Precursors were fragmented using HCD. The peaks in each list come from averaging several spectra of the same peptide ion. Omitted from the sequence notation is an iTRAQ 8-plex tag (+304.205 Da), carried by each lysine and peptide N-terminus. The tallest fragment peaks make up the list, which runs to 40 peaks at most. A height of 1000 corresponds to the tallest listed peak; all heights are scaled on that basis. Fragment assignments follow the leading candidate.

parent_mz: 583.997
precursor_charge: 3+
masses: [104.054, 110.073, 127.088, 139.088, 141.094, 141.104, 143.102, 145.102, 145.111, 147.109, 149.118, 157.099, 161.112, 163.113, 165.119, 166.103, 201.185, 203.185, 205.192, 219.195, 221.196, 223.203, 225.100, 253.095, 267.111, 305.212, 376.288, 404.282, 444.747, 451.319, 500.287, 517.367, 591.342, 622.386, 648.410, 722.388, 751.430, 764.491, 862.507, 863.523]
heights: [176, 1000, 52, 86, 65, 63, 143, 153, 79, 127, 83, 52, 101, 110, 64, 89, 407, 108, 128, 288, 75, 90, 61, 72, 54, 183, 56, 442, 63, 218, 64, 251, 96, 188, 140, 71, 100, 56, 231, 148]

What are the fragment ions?
y1	451.32
y3	622.39
y4	751.43
y5++	444.75
b1	404.28
b2	517.37
b3	648.41
b5	862.51
b6++	500.29
a1	376.29
internal DH-CO	225.10
internal DH	253.10
internal HE	267.11
imm(M)	104.05
imm(H)	110.07
tag ion	305.21
b5 iso1	863.52

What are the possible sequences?
* VIMVDHEGNK 0.99

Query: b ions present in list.
b1, b2, b3, b5 and b6.

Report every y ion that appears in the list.
y1, y3, y4 and y5.

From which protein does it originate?
Phosphoglucosamine mutase (glmM, P31120), residues 247 to 256.